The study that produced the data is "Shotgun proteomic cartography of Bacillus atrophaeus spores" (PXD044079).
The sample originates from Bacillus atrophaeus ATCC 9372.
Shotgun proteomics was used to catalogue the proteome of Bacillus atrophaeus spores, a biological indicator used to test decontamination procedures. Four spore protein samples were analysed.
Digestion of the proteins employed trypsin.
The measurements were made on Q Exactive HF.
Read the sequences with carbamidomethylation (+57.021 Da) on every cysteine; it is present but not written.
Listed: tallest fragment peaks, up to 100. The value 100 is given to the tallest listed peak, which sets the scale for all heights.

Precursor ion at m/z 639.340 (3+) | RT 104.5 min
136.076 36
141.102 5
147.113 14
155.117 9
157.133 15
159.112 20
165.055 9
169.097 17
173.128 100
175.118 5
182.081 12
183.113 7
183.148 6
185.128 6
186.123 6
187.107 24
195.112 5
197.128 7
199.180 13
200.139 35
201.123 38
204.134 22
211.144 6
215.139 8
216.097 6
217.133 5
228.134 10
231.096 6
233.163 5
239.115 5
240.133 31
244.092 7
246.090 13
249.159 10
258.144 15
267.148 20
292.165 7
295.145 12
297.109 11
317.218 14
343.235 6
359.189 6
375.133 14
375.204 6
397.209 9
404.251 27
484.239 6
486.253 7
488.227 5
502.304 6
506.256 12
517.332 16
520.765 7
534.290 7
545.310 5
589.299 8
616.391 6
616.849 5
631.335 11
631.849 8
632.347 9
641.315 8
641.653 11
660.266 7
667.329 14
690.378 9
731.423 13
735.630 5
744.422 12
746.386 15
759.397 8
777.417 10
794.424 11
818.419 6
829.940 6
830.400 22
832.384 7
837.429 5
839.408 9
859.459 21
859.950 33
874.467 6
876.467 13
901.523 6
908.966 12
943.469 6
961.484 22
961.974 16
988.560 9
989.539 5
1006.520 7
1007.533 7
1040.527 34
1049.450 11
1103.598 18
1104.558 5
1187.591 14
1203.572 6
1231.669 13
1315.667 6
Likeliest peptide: VSALTEKFPLYKELDY
Reliability: 99%
Modifications: none
Elemental formula: C91H138N18O27
Explained intensity: 31%
Bond coverage: 11 of 15
Protein match: Serine hydroxymethyltransferase (glyA, A0ABM5M243)
Residues: 400-415
Organism: Bacillus atrophaeus
Measured neutral mass: 1914.998 Da
Residues whose order the peaks leave open: L4-E6, K12-L14
Assigned peaks:
136.076,immonium Y
159.112,a2
169.097,b2-H2O
182.081,y1
187.107,b2
240.133,b3-H2O
258.144,b3
297.109,y2
359.189,int(TEK)
486.253,int(KELD)
502.304,int(PLYK)
506.256,int(TEKF)
520.765,y8²⁺
534.290,int(LYKE)
667.329,y5
744.422,int(PLYKEL)
829.940,y13²⁺
830.400,y6
859.459,b8-NH3
876.467,b8
908.966,y15²⁺
943.469,y7
1040.527,y8
1187.591,y9
1231.669,b11-H2O
1315.667,y10